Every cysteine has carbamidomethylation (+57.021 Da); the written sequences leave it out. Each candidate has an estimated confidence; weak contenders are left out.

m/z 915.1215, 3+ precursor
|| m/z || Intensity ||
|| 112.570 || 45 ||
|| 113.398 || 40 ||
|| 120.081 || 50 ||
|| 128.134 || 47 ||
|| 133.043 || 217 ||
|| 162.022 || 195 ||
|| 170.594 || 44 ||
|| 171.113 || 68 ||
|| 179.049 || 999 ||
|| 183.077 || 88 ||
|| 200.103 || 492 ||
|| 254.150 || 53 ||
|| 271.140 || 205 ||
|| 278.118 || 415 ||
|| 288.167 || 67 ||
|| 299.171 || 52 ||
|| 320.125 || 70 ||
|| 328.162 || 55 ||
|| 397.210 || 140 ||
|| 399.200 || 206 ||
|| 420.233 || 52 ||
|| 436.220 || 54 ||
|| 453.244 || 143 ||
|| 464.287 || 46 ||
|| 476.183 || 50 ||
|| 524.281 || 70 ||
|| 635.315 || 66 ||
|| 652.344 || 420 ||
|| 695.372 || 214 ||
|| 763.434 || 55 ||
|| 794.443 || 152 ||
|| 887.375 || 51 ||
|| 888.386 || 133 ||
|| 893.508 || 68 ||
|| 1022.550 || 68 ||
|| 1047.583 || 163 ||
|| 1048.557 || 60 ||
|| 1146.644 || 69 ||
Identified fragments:
mz,ion
179.049,y1
200.103,b2
652.344,b7
278.118,y2
133.043,imm. C(cam)
399.200,b4
271.140,b3
397.210,int. PLGE
183.077,b2-NH3
320.125,int. DFG
171.113,int. LG
635.315,b7-NH3
328.162,int. QAQ
254.150,int. PGV
299.171,int. LGQ
476.183,int. VECS
120.081,imm. F
464.287,int. PGVPL
First choice: AQAQPGVPLGELGQVVECSLDFGLVC
Assignment confidence: strong, 90%
Formula: C119H191N31O39S2 | Monoisotopic mass: 2742.3357 Da | Error: +2.5 ppm | Explained intensity: 67% | Backbone bonds with an ion: 6 of 25 | From protein: Mucin-5B (MUC5B, Q9HC84) | Precursor neutral mass: 2742.343 Da | Termini: one end was not made by the enzyme

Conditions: The sample derives from Homo sapiens. Recorded for this sample: material: sputum. The peptides come from proteins digested with trypsin. Analysis was carried out on Q Exactive HF.